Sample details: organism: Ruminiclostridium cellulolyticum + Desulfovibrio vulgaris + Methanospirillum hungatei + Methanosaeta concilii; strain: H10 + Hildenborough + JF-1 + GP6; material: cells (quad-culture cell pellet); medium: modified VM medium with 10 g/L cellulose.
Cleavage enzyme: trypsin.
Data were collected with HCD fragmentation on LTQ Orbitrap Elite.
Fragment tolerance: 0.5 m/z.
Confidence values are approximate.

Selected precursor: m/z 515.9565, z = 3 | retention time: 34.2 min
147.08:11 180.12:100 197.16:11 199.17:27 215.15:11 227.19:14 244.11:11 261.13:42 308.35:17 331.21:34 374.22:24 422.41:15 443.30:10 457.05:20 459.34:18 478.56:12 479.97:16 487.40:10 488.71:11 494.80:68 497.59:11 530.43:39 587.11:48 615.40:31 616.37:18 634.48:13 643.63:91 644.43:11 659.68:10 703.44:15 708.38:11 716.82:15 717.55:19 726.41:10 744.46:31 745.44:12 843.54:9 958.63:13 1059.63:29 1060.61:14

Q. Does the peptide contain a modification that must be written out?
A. Yes, modified as follows: oxidation on M2.

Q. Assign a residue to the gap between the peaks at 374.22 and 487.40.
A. The peaks are 113.18 apart, matching leucine or isoleucine (L/I) with residue mass 113.08.

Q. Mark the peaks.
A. {"y1": 147.08, "b2": 261.13, "y6^2": 308.35, "y3": 331.21, "b3": 374.22, "y8^2": 422.41, "y4": 459.34, "y13^3": 478.56, "y9^2": 479.97, "b4": 487.40, "b9^2": 494.80, "y10^2": 530.43, "y11^2": 587.11, "y6": 615.40, "y12-H2O^2": 634.48, "y12^2": 643.63, "b6": 703.44, "y13^2": 716.82, "y7-H2O": 726.41, "y7": 744.46, "y7+i": 745.44, "y8": 843.54, "y9": 958.63, "y10": 1059.63, "y10+i": 1060.61}

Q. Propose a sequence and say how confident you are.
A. LM(ox)LLTDVEGVKPSK
Confidence in the match: 0.99

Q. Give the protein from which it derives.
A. Acetylglutamate kinase (argB, B8I8A5, Ruminiclostridium cellulolyticum), residues 206 to 219.

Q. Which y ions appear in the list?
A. y1, y3, y4, y6, y7, y8, y9, y10, y11, y12 and y13.